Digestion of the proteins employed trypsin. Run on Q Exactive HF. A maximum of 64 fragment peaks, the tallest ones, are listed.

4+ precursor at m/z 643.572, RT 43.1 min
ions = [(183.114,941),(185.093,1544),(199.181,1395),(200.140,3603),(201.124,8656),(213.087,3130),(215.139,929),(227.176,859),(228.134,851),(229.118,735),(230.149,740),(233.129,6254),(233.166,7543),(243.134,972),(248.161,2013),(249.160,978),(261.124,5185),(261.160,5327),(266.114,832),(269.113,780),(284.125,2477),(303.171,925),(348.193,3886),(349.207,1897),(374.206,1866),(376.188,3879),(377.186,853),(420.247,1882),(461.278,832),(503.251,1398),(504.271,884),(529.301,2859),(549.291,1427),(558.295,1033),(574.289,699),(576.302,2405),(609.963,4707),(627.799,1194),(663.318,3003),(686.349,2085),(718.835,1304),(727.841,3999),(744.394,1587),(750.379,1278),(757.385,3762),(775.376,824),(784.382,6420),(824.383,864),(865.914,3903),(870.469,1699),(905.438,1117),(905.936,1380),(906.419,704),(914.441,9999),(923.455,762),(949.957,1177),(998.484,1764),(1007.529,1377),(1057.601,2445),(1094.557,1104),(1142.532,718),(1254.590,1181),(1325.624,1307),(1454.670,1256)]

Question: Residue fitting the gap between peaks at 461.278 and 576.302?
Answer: The residue mass of aspartate (D) is 115.027, which matches the gap of 115.024.

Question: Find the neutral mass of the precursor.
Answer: In daltons, 2570.259, from (m/z − 1.00728) × 4.

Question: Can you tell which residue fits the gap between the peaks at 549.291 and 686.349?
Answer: A gap of 137.058 fits histidine (H), residue mass 137.059.

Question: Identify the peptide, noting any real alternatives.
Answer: SLFLDPAPYLEAC[Carbamidomethyl]SHIAHEATTK
Confidence: firm
Runners-up: none

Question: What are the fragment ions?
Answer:
y2	248.161
y3	349.207
y4	420.247
y5	549.291
y6	686.349
y7	757.385
y8	870.469
y9	1007.529
y9++	504.271
y10	1094.557
y11	1254.590
y11++	627.799
y12	1325.624
y12++	663.318
y13	1454.670
y13++	727.841
y14++	784.382
y15++	865.914
y16++	914.441
y16+++	609.963
y17++	949.957
y18++	998.484
b2	201.124
b3	348.193
b4	461.278
b5	576.302
b7	744.394
b21+++	775.376
y2-H2O	230.149
y13-H2O++	718.835
y16-H2O++	905.438
b2-H2O	183.114
b5-H2O	558.295
int. DP-CO	185.093
int. DP	213.087
int. LE-CO	215.139
int. LD	229.118
int. PY-CO	233.129
int. LF-CO	233.166
int. LE	243.134
int. PY	261.124
int. LF	261.160
int. DPA	284.125
int. PYL	374.206
int. FLD	376.188
int. PYLE	503.251
int. PYLEA	574.289
y16-H2O++ isotope	905.936

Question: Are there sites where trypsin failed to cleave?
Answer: No site was missed.

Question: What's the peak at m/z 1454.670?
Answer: m/z 1454.670, ion y13, the last 13 residues (EACSHIAHEATTK), charge 1+.